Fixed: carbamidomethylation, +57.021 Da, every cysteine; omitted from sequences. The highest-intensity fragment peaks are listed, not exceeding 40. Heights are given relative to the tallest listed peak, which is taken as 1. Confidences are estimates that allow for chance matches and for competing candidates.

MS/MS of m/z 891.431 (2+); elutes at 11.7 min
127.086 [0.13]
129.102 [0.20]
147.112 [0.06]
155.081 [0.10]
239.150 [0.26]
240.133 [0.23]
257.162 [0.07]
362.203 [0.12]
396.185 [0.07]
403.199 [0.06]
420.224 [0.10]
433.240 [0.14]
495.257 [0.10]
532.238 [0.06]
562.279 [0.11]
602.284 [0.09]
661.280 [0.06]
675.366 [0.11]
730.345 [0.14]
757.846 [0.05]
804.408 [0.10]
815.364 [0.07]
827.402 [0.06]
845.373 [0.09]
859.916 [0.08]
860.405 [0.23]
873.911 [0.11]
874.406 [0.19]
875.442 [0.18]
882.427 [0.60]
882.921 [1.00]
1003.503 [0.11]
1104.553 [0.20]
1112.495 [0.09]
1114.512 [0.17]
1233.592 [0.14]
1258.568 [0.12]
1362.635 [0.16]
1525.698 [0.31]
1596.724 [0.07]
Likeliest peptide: QKYEETQAELEASQK
Reliability: confident
Modifications: none
Calculated mass: 1780.8479 Da
Matched intensity: 72%
Backbone bonds with an ion: 13 of 14
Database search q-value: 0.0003
Observed mass: 1780.847 Da
Residues whose order the peaks leave open: S13-Q14
What each peak is: 147.112: y1 | 362.203: y3 | 433.240: y4 | 562.279: y5 | 675.366: y6 | 804.408: y7 | 875.442: y8 | 1003.503: y9 | 1104.553: y10 | 1233.592: y11 | 1362.635: y12 | 1525.698: y13 | 827.402: y14^2+ | 257.162: b2 | 420.224: b3 | 129.102: y1-H2O | 239.150: b2-H2O | 240.133: b2-NH3 | 403.199: b3-NH3 | 532.238: b4-NH3 | 661.280: b5-NH3 | 602.284: b10-NH3^2+ | 882.427: precursor-H2O^2+ | 882.921: precursor-NH3^2+

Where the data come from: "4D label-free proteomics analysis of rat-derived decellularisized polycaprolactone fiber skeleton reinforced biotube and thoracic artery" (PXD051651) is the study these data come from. Organism: Rattus norvegicus. The sample: material: decellularized polycaprolactone fiber reinforced biotube. The digest was prepared with trypsin. Fragment spectra were generated by HCD and measured on Orbitrap Fusion.